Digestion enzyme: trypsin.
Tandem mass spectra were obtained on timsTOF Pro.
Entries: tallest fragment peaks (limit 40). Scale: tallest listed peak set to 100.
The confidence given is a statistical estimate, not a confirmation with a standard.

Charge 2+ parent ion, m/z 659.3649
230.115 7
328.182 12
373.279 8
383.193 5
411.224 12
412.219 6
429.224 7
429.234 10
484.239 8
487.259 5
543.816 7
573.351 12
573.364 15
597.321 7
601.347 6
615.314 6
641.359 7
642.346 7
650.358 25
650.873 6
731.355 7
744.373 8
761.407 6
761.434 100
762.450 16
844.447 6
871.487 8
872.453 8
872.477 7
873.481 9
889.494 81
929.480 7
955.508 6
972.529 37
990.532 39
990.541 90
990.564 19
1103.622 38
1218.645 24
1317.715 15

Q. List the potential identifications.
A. VDLTQTSAELLK, 0.99

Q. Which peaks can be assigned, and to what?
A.
  328.182 b3
  373.279 y3
  411.224 b4-18
  429.234 b4
  487.259 y9-17^2
  573.364 y5
  650.358 prec-18^2
  761.434 y7
  871.487 y8-18
  872.477 y8-17
  889.494 y8
  972.529 y9-18
  990.541 y9
  1103.622 y10
  1218.645 y11
  1317.715 prec

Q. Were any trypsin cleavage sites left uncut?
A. The peptide contains none.

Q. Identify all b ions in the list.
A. b3 and b4.

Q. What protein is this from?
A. Efflux RND transporter periplasmic adaptor subunit (CA606_11515, A0A290MLH1), residues 216 to 227; number of other genes with the same peptide: 1.

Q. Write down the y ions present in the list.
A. y3, y5, y7, y8, y9, y10 and y11.